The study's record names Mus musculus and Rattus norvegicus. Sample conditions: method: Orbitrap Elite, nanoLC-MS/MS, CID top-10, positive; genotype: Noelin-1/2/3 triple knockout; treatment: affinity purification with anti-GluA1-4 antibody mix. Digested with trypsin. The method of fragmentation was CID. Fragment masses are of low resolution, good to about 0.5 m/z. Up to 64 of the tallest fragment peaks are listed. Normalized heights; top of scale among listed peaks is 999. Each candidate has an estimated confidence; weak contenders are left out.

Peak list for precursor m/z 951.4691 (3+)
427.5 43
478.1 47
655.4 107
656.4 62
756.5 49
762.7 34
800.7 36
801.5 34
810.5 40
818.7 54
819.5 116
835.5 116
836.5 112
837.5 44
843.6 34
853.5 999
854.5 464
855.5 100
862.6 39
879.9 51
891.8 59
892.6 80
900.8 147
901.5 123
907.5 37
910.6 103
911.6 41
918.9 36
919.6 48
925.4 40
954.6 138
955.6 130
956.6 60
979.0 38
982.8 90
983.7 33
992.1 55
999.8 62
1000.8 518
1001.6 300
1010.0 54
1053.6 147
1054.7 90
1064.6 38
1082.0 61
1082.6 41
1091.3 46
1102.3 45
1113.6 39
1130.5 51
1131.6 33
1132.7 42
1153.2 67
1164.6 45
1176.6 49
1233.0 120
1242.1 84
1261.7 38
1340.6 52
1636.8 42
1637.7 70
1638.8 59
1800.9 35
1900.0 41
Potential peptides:
1. GSLINSTYYMMDFLYVTPTPLQAAR (0.90)
PTMs: none; Molecular formula: C130H198N30O38S2; Theoretical neutral mass: 2851.3925 Da; Matched intensity: 52%; Taxon: Mus musculus; Neutral mass: 2851.385 Da; Residues whose order the peaks leave open: G1-I4, N5-M10, D12-L14, P20-R25
Identified fragments: 655.4 y6; 756.5 y7; 853.5 y8; 954.6 y9; 1053.6 y10; 1242.1 y21++; 1130.5 b10; 1261.7 b11; 1636.8 b14; 900.8 b15++; 1000.8 b17++; 835.5 y8-H2O; 1113.6 b10-NH3; 1233.0 y21-H2O++ or y21-NH3++; 854.5 y8 isotope; 1054.7 y10 isotope; 1131.6 b10 isotope